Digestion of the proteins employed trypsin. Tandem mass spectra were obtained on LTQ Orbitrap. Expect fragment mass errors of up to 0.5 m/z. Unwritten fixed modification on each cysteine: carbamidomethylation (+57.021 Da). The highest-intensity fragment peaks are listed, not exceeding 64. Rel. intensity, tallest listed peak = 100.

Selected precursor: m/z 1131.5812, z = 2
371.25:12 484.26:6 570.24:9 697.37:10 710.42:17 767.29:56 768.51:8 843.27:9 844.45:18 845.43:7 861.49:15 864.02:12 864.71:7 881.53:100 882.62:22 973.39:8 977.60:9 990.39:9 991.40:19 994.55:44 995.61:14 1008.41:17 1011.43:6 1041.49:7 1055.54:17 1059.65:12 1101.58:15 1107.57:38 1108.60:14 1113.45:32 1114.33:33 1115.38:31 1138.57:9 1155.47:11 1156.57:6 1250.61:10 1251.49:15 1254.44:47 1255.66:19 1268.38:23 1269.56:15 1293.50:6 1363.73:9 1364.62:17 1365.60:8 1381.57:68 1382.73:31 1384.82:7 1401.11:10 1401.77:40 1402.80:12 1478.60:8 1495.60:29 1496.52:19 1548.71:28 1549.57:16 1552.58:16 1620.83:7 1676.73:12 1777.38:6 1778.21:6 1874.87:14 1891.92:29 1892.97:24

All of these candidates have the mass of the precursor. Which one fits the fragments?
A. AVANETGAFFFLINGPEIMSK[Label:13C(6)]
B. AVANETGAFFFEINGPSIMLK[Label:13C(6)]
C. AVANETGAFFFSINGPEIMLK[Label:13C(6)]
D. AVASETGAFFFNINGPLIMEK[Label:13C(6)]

Answer: A
Matching b and y ions: 21 for A, 10 for B, 10 for C and 1 for D.

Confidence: 0.99
Peaks accounted for: y3 at 371.25; y4 at 484.26; b8-NH3 at 697.37; y6 at 710.42; y7 at 767.29; b9-H2O at 843.27; b9-NH3 at 844.45; b9-NH3 isotope at 845.43; b9 at 861.49; y8 at 881.53; y8 isotope at 882.62; b10-H2O at 990.39; b10-NH3 at 991.40; y9 at 994.55; y9 isotope at 995.61; b10 at 1008.41; y18++ at 1011.43; y10 at 1107.57; y10 isotope at 1108.60; b11-NH3 at 1138.57; b11 at 1155.47; b11 isotope at 1156.57; b12-H2O at 1250.61; b12-NH3 at 1251.49; y11 at 1254.44; b12 at 1268.38; b12 isotope at 1269.56; b13-H2O at 1363.73; b13-NH3 at 1364.62; b13-NH3 isotope at 1365.60; b13 at 1381.57; b13 isotope at 1382.73; y12-NH3 at 1384.82; y12 at 1401.77; y12 isotope at 1402.80; b14-NH3 at 1478.60; b14 at 1495.60; b14 isotope at 1496.52; y13 at 1548.71; y13 isotope at 1549.57; b15 at 1552.58; y15 at 1676.73; b18-NH3 at 1874.87; b18 at 1891.92; b18 isotope at 1892.97